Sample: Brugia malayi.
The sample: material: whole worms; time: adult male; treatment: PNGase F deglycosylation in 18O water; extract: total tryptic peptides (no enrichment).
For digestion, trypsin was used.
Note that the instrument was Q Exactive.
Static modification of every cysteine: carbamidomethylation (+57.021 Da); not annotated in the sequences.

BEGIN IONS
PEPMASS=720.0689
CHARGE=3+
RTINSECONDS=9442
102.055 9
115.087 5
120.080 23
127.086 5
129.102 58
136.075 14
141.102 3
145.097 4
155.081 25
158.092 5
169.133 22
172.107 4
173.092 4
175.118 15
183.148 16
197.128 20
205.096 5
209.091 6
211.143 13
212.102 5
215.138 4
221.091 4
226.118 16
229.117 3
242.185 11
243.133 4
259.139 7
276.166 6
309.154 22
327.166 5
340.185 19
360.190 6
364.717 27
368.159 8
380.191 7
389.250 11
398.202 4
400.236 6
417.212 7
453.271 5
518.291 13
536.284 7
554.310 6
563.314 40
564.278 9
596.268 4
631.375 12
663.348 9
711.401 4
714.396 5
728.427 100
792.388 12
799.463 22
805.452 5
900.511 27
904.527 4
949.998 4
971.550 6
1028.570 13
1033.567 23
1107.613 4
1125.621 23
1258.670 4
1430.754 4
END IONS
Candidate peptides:
1. LKPVYGFVEPGATAPLEITR - 99%
Intensity explained: 82% | Cleavages seen: 14 of 19 | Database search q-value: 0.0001 | Observed mass: 2157.185 Da
Assignments: 175.118 -> y1; 276.166 -> y2; 389.250 -> y3; 518.291 -> y4; 631.375 -> y5; 728.427 -> y6; 364.717 -> y6++; 799.463 -> y7; 400.236 -> y7++; 900.511 -> y8; 971.550 -> y9; 1028.570 -> y10; 1125.621 -> y11; 563.314 -> y11++; 242.185 -> b2; 805.452 -> b7; 904.527 -> b8; 1033.567 -> b9; 1258.670 -> b12; 1430.754 -> b14; 158.092 -> y1-NH3; 259.139 -> y2-NH3; 711.401 -> y6-NH3; 1107.613 -> y11-H2O; 554.310 -> y11-H2O++; 949.998 -> y18-H2O++; 211.143 -> b4-NH3++; 714.396 -> parent-NH3+++; 127.086 -> internal PG-CO; 145.097 -> internal AT-CO; 155.081 -> internal PG; 169.133 -> internal PV-CO; 173.092 -> internal AT; 197.128 -> internal PV; 205.096 -> internal GF; 215.138 -> internal IT; 221.091 -> internal YG; 226.118 -> internal PGA; 229.117 -> internal VE; 243.133 -> internal LE; 327.166 -> internal PGAT; 340.185 -> internal PLE; 360.190 -> internal PVY; 368.159 -> internal YGF; 398.202 -> internal PGATA; 417.212 -> internal PVYG; 453.271 -> internal PLEI; 564.278 -> internal PVYGF; 663.348 -> internal PVYGFV; 102.055 -> Imm-E; 120.080 -> Imm-F; 136.075 -> Imm-Y